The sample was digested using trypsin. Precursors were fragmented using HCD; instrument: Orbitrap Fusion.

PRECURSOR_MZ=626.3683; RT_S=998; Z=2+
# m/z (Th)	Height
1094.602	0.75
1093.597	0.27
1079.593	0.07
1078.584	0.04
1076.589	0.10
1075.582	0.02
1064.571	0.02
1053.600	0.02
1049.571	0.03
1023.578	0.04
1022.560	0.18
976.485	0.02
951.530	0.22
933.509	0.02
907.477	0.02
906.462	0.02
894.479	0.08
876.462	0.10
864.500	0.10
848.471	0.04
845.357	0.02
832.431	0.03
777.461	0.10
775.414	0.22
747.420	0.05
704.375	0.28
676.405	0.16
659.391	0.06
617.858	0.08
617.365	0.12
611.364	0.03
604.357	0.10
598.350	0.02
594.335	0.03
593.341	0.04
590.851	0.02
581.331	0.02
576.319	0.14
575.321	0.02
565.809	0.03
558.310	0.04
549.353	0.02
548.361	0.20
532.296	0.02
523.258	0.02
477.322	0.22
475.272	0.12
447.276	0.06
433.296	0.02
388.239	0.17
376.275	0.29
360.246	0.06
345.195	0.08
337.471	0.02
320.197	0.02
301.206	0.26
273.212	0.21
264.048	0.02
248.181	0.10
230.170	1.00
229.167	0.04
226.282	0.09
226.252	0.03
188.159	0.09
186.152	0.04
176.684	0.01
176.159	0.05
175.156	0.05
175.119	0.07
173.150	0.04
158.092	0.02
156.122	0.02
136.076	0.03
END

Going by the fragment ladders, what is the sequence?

Neutral precursor mass: 1250.722 Da, from m/z 626.3683 at charge 2+.

In the y series, reading runs from the C-terminus and begins at water plus a proton (19.018):
y1 376.275: +357.257 = K(+229.16)
y2 477.322: +101.047 = T
y3 548.361: +71.039 = A
y5 777.461: +229.100 = possibly Q + T (order not shown)
y6 864.500: +87.039 = S
y7 951.530: +87.030 = S
From the last y ion up to MH+: 300.20 = A with the terminal +229.16

b series, reading in from the N-terminus, initial value a proton (1.007):
b1 301.206: +300.199 = A with the terminal +229.16
b2 388.239: +87.033 = S
b3 475.272: +87.033 = S
b4 576.319: +101.047 = T
b5 704.375: +128.056 = Q
b6 775.414: +71.039 = A
b7 876.462: +101.048 = T
Last b -> MH+ - H2O (whole peptide): 357.26 = K(+229.16)

The peptide matched here is [+229.1629]-ASSTQATK[+229.1629]; its mass is calculated as 1250.724 Da.

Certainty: confident
Interpreted peaks:
y1 376.275
y2 477.322
y3 548.361
y5 777.461
y6 864.500
y7 951.530
b1 301.206
b2 388.239
b3 475.272
b4 576.319
b5 704.375
b6 775.414
b7 876.462
y4-NH3 659.391
y7-H2O 933.509
b4-H2O 558.310
a1 273.212
a2 360.246
a3 447.276
a6 747.420
a7 848.471
precursor-H2O^2+ 617.365
precursor-NH3^2+ 617.858
whole tag 230.170